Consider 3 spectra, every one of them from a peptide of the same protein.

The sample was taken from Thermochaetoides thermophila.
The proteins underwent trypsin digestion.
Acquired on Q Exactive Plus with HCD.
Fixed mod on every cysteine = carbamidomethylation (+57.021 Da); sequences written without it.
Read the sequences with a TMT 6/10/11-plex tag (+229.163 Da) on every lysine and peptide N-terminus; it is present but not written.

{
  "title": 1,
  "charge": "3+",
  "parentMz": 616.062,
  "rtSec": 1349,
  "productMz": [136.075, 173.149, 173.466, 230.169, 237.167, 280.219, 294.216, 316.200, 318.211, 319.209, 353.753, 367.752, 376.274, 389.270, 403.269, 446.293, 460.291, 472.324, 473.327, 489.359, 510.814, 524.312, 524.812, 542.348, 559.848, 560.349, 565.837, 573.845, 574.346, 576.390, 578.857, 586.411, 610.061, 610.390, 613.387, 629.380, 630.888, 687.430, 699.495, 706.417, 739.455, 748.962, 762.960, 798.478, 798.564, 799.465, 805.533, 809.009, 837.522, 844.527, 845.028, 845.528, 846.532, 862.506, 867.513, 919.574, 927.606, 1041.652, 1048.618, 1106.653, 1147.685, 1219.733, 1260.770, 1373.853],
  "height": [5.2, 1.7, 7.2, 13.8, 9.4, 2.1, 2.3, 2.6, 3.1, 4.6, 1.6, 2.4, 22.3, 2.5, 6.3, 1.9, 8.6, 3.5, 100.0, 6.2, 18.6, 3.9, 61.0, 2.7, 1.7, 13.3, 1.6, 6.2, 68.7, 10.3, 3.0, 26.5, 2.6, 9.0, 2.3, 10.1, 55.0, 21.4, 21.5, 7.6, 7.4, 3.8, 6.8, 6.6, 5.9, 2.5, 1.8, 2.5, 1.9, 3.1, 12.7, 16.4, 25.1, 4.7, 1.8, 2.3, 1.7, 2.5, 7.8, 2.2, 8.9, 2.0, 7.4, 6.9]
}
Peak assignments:
y1+ +K	376.27
y2+ +P	473.33
y2++	237.17
y3+ +L	586.41
y4+ +I	699.50
y5+ +V	798.56
y6+ +E	927.61
y7+ +N	1041.65
b1++ +K	294.22
b2++ +F	367.75
b3+ +A	805.53
b3++	403.27
b4+ +N	919.57
b4++	460.29
b5+ +E	1048.62
b5++	524.81
b6+ +V	1147.69
b6++	574.35
b7+ +I	1260.77
b7++	630.89
b8+ +L	1373.85
b8++	687.43
b6-NH3++	565.84
precursor-H2O+++	610.06
precursor-NH3+++	610.39
whole tag	230.17
Candidate peptides:
  KFANEVILPK | 0.99
Likely also present: IQAAADKTPGLAQYSIK, 4+, precursor 616.37. Ions: y2+ 489.36, b3+ 542.35, y3+ 576.39, b4+ 613.39, y4+ 739.46, y5+ 867.51

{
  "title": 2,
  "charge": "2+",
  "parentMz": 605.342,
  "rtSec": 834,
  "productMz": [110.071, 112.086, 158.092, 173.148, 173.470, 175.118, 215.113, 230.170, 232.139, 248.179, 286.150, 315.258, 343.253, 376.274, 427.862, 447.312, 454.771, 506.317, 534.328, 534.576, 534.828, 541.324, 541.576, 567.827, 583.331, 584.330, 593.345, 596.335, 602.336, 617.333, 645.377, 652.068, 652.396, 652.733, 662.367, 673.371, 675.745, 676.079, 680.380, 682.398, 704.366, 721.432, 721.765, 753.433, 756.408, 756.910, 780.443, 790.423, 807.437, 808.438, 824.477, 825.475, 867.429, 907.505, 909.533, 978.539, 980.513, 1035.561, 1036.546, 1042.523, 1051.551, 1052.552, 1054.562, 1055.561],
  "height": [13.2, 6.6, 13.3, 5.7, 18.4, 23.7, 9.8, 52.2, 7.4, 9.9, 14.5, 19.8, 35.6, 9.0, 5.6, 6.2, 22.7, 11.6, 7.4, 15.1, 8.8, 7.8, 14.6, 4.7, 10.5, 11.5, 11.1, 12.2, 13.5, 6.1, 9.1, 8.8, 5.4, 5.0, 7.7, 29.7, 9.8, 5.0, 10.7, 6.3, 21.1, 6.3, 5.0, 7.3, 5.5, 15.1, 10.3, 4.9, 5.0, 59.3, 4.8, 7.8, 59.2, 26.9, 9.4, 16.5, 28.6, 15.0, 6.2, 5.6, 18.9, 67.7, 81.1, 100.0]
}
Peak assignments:
y1+ +R	175.12
y2+ +G	232.14
y6+	617.33
y7+ +S	704.37
y8+ +Y	867.43
b1+ +L	343.25
b2+ +Y	506.32
b3+ +S	593.35
b4+ +S	680.38
b5+ +Q	808.44
b6+ +V	907.51
b7+ +A	978.54
b8+ +G	1035.56
y1-NH3+	158.09
y2-NH3+	215.11
y3-NH3+	286.15
b4-H2O+	662.37
b5-H2O+	790.42
a1+	315.26
a5+	780.44
precursor-H2O++	596.34
Imm-R-NH3	112.09
whole tag	230.17
Candidate peptides:
  LYSSQVAGR | 0.99

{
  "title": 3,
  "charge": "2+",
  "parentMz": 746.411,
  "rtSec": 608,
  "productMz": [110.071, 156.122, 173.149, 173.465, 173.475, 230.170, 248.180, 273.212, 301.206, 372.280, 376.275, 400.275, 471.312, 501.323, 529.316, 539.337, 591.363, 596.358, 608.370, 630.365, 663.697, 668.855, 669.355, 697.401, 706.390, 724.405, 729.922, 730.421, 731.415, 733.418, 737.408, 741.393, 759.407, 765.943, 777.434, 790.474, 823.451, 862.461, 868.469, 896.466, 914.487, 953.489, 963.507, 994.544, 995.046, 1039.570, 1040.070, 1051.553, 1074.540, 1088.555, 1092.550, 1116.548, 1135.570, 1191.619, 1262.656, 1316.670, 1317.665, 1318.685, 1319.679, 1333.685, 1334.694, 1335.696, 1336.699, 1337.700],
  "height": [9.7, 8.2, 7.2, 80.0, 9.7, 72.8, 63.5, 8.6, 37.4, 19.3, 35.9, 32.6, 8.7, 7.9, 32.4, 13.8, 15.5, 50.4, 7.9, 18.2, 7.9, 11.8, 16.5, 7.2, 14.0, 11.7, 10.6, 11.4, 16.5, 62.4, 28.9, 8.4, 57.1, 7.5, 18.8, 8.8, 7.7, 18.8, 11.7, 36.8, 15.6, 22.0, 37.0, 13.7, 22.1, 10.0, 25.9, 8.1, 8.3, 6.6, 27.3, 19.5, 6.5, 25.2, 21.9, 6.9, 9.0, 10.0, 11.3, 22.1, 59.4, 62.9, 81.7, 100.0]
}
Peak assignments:
y1+ +K	376.28
y2+ +Y	539.34
y3+ +G	596.36
y4+ +H	733.42
y5+ +E	862.46
y6+ +T	963.51
y7+ +E	1092.55
y8+ +V	1191.62
b1+ +A	301.21
b2+ +V	400.28
b3+ +E	529.32
b4+ +T	630.37
b5+ +E	759.41
b6+ +H	896.47
b7+ +G	953.49
b8+ +Y	1116.55
y7-H2O+	1074.54
b5-H2O+	741.39
a1+	273.21
a2+	372.28
a3+	501.32
a5+	731.42
a6+	868.47
a8+	1088.56
precursor-H2O++	737.41
Imm-H	110.07
whole tag	230.17
Candidate peptides:
  AVETEHGYK | 0.99

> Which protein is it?
Short/branched chain specific acyl-CoA dehydrogenase, mitochondrial (CTHT_0037110, G0S7P9, Chaetomium thermophilum).

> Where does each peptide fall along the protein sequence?
KFANEVILPK (71-80), AVETEHGYK (193-201), LYSSQVAGR (374-382).

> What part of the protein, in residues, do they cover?
Coverage by residue: 28 of 436 (6%).